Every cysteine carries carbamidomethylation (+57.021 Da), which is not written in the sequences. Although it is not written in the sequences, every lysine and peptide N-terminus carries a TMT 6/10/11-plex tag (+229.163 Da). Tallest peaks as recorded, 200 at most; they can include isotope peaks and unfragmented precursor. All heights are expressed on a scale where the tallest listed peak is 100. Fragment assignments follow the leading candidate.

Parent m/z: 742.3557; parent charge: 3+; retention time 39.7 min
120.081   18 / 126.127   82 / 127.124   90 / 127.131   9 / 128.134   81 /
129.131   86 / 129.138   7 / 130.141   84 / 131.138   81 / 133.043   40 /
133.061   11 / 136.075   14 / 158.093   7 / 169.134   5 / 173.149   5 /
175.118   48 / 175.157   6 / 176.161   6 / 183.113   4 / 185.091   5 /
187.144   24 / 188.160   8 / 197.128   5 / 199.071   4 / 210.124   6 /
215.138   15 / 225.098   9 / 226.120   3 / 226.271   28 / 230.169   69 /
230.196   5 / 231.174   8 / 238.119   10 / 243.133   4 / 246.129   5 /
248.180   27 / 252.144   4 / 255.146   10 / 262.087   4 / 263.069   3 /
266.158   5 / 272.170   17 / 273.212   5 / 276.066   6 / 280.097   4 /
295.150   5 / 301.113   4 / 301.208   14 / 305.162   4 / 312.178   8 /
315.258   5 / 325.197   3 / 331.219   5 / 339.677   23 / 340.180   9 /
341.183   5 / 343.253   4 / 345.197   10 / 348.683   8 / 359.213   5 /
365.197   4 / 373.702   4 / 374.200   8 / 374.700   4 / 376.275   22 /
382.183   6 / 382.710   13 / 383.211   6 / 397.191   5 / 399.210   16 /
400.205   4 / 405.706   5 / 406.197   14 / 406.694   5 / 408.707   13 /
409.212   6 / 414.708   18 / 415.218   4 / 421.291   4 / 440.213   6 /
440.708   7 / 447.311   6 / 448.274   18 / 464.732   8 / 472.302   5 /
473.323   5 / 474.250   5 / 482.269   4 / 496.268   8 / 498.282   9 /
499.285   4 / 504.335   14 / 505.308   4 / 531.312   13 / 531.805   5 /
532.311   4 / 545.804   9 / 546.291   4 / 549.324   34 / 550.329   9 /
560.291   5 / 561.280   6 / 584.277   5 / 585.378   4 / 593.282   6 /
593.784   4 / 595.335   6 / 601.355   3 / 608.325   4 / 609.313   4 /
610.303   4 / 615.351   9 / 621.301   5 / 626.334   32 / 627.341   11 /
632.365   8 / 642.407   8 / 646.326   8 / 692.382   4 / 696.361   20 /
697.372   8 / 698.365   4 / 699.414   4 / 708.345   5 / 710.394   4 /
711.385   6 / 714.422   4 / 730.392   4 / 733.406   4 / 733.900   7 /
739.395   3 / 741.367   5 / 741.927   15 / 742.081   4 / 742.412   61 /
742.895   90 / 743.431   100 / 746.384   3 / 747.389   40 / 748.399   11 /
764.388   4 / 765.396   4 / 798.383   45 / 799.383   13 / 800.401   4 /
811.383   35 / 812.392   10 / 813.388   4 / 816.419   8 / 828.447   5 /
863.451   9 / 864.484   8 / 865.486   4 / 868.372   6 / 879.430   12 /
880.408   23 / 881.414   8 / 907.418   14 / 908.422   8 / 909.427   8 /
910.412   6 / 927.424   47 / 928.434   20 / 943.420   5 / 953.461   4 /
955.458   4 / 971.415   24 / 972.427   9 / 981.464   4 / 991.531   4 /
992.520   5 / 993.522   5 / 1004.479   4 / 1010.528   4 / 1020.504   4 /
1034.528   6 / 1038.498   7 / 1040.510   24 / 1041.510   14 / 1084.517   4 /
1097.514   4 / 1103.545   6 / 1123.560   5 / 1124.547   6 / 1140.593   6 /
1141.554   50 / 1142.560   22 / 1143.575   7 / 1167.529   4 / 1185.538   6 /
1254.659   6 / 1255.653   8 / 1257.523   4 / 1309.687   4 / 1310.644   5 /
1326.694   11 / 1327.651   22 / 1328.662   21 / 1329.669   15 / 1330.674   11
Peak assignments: 175.118: y1 +R, 312.178: y2 +H, 399.210: y3 +S, 498.282: y4 +V, 626.334: y5 +Q, 798.383: y7 +GD, 927.424: y8 +E, 1040.510: y9 +L, 1141.554: y10 +T, 1254.659: y11 +I, 301.208: b1 +A, 448.274: b2 +F, 549.324: b3 +T, 696.361: b4 +M[Oxidation], 811.383: b5 +D, 971.415: b6 +C, 1185.538: b8 +IT, 158.093: y1-NH3, 295.150: y2-NH3, 382.183: y3-NH3, 608.325: y5-H2O, 609.313: y5-NH3, 305.162: y5-NH3^2, 909.427: y8-H2O, 910.412: y8-NH3, 1123.560: y10-H2O, 1124.547: y10-NH3, 531.312: b3-H2O, 747.389: b5-CH4SO, 907.418: b6-CH4SO, 1020.504: b7-CH4SO, 1167.529: b8-H2O, 273.212: a1, 943.420: a6, 301.113: internal GDQ, 120.081: immonium F, 133.043: immonium C(cam), 230.169: tag ion, 126.127: reporter ion, 127.124: reporter ion, 127.131: reporter ion, 128.134: reporter ion, 129.131: reporter ion, 129.138: reporter ion, 130.141: reporter ion, 131.138: reporter ion, 231.174: tag ion+i, 499.285: y4+i, 532.311: b3-H2O+i, 550.329: b3+i, 627.341: y5+i, 748.399: b5-CH4SO+i, 799.383: y7+i, 812.392: b5+i, 813.388: b5+2i, 908.422: b6-CH4SO+i, 928.434: y8+i, 1041.510: y9+i, 1142.560: y10+i, 1255.653: y11+i
Candidate sequences:
- AFTM[Oxidation]DCITLEGDQVSHR	high, 99%
Intensity explained: 52%; Bond coverage: 15 of 16; Protein: Structural maintenance of chromosomes protein 3 (SMC3, Q9UQE7); Taxon: Homo sapiens; Order not fixed by the main ion series: G11-D12

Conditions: Sample species: Homo sapiens. The digestion used trypsin. Precursors were fragmented using HCD; instrument: Orbitrap Fusion.